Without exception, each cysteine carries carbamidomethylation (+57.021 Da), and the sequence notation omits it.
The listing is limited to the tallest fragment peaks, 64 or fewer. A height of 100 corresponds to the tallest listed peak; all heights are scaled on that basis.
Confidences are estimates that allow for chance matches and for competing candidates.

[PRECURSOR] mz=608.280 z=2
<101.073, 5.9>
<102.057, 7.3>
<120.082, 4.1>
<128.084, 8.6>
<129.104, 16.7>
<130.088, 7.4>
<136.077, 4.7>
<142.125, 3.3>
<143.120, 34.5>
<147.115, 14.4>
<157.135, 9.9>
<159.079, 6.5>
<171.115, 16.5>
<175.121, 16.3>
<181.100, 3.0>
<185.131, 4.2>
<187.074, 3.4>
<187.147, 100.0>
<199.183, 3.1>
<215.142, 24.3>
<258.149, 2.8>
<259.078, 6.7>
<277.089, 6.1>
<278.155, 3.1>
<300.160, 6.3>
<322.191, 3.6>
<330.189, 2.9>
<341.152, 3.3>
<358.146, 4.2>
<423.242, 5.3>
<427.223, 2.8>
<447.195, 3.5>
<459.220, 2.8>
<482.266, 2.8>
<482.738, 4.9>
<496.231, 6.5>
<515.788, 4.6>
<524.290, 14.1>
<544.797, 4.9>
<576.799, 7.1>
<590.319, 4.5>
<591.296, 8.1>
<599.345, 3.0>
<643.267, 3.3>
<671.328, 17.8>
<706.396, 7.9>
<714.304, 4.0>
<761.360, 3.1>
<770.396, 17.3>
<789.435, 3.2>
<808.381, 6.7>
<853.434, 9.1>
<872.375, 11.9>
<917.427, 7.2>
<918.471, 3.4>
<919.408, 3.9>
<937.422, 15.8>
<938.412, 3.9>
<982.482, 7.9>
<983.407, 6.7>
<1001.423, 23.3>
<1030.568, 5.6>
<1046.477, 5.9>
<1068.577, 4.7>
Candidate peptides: {"TIEGTAM(ox)SMMK": "probable"}
Modified residues: oxidation on M7 | Molecular formula: C48H86N12O18S3 | Calculated mass: 1214.5345 Da | Matched intensity: 44% | Order not shown by the fragments: T1-I2, G4-T5, S8-M9
Peak assignments:
<101.073, 5.9> [unknown]
<102.057, 7.3> [imm E]
<120.082, 4.1> [unknown]
<128.084, 8.6> [unknown]
<129.104, 16.7> [y1-H2O]
<130.088, 7.4> [y1-NH3]
<136.077, 4.7> [unknown]
<142.125, 3.3> [unknown]
<143.120, 34.5> [unknown]
<147.115, 14.4> [y1]
<157.135, 9.9> [unknown]
<159.079, 6.5> [unknown]
<171.115, 16.5> [unknown]
<175.121, 16.3> [unknown]
<181.100, 3.0> [unknown]
<185.131, 4.2> [unknown]
<187.074, 3.4> [unknown]
<187.147, 100.0> [a2]
<199.183, 3.1> [unknown]
<215.142, 24.3> [b2]
<258.149, 2.8> [unknown]
<259.078, 6.7> [unknown]
<277.089, 6.1> [unknown]
<278.155, 3.1> [y2]
<300.160, 6.3> [unknown]
<322.191, 3.6> [unknown]
<330.189, 2.9> [unknown]
<341.152, 3.3> [unknown]
<358.146, 4.2> [unknown]
<423.242, 5.3> [unknown]
<427.223, 2.8> [unknown]
<447.195, 3.5> [unknown]
<459.220, 2.8> [unknown]
<482.266, 2.8> [unknown]
<482.738, 4.9> [unknown]
<496.231, 6.5> [y4]
<515.788, 4.6> [unknown]
<524.290, 14.1> [unknown]
<544.797, 4.9> [unknown]
<576.799, 7.1> [unknown]
<590.319, 4.5> [unknown]
<591.296, 8.1> [unknown]
<599.345, 3.0> [unknown]
<643.267, 3.3> [y5]
<671.328, 17.8> [unknown]
<706.396, 7.9> [unknown]
<714.304, 4.0> [y6]
<761.360, 3.1> [unknown]
<770.396, 17.3> [unknown]
<789.435, 3.2> [unknown]
<808.381, 6.7> [y8-CH4SO]
<853.434, 9.1> [unknown]
<872.375, 11.9> [y8]
<917.427, 7.2> [unknown]
<918.471, 3.4> [unknown]
<919.408, 3.9> [unknown]
<937.422, 15.8> [y9-CH4SO]
<938.412, 3.9> [b9]
<982.482, 7.9> [unknown]
<983.407, 6.7> [y9-H2O]
<1001.423, 23.3> [y9]
<1030.568, 5.6> [unknown]
<1046.477, 5.9> [unknown]
<1068.577, 4.7> [unknown]
Apparently also in the isolation window: GLEM(ox)VM(ox)TTFR (2+, m/z 608.80): 171.115 -> b2, 175.121 -> y1, 300.160 -> b3, 322.191 -> y2, 423.242 -> y3, 447.195 -> b4, 524.290 -> y4, 671.328 -> y5, 770.396 -> y6, 917.427 -> y7, 1046.477 -> y8

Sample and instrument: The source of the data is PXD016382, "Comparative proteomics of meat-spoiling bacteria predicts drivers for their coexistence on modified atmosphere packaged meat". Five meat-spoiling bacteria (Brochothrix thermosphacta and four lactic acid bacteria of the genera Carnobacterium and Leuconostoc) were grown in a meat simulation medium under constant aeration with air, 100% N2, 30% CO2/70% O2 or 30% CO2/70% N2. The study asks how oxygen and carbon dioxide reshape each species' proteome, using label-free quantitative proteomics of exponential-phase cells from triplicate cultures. Sample conditions: material: bacterial cells; medium: meat simulation medium; time: exponential growth phase. Digest: trypsin. Fragmentation was carried out by HCD, with Q Exactive HF-X as the instrument.